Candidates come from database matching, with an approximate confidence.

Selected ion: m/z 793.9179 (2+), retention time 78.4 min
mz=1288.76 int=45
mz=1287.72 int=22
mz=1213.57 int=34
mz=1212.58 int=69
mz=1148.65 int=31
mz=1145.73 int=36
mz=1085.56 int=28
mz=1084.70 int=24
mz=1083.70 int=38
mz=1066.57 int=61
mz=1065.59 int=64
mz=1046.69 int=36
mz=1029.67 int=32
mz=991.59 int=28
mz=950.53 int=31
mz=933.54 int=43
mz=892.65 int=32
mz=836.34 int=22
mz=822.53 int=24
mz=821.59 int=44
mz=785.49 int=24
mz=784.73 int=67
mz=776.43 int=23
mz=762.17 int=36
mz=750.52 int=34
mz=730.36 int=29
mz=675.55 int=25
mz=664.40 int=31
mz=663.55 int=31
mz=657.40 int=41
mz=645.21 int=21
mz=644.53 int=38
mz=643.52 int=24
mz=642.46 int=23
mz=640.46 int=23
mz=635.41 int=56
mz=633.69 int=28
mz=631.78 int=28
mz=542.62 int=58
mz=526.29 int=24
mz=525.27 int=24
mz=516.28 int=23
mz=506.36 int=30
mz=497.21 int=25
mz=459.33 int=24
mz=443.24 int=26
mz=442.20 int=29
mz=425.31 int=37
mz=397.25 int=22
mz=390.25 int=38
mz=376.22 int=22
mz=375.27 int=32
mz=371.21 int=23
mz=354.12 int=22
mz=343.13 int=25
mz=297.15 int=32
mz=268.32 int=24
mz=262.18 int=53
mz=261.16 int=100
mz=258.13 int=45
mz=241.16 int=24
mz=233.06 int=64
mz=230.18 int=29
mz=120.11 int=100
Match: QELAVIEEALTNEK
Certainty: very strong
Modifications: none
Chemical formula: C68H115N17O26
Calculated monoisotopic mass: 1585.8199 Da
Explained intensity: 21%
Source protein: Myosin heavy chain, putative (TGME49_208370, S8FC47)
Position in protein: 912-925
Species: Toxoplasma gondii
Precursor neutral mass: 1585.821 Da
Residues whose order the peaks leave open: Q1-E2, A9-T11, N12-K14
Peaks accounted for:
a2	230.18
b2-NH3	241.16
b2	258.13
a3	343.13
b3-NH3	354.12
b3	371.21
y3	390.25
b4-NH3	425.31
b4	442.20
y6	675.55
p-H2O++	784.73
y8	933.54
y9	1046.69
y10	1145.73

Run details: Sample: Toxoplasma gondii. Digestion enzyme: trypsin. Note that the instrument was Orbitrap Eclipse. The fragment scans are low resolution (about ±0.5 m/z).